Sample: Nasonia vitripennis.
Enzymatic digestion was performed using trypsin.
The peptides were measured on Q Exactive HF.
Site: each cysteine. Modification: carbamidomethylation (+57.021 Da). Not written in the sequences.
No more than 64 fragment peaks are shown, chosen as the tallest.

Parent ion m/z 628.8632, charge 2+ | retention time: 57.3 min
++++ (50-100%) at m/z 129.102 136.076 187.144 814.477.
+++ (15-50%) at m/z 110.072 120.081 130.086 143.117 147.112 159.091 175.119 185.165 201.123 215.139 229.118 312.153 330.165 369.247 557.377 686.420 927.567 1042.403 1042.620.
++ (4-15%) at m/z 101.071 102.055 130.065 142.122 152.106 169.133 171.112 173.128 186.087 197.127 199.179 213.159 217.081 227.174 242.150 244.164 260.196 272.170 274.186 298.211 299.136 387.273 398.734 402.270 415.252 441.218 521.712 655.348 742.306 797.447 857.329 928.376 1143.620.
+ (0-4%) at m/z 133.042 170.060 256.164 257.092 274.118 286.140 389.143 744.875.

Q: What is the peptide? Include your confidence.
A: LTDIQEGIIVR
Assignment confidence: 99%

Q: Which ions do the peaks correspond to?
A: y1 at 175.119, y2 at 274.186, y3 at 387.273, y5 at 557.377, y6 at 686.420, y7 at 814.477, y8 at 927.567, b2 at 215.139, b3 at 330.165, y7-NH3 at 797.447, y7-H2O++ at 398.734, b2-H2O at 197.127, b3-H2O at 312.153, a2 at 187.144, immonium Q at 101.071, immonium E at 102.055

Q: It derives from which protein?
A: Helicase SKI2W (A0A7M7T7Q7), residues 1218 to 1228.

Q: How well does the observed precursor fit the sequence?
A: Computed m/z 628.8641, giving -1.4 ppm error.

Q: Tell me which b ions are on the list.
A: b2 and b3.

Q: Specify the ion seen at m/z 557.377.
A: What appears at m/z 557.377 is y5, namely the last 5 residues (GIIVR), charge 1+.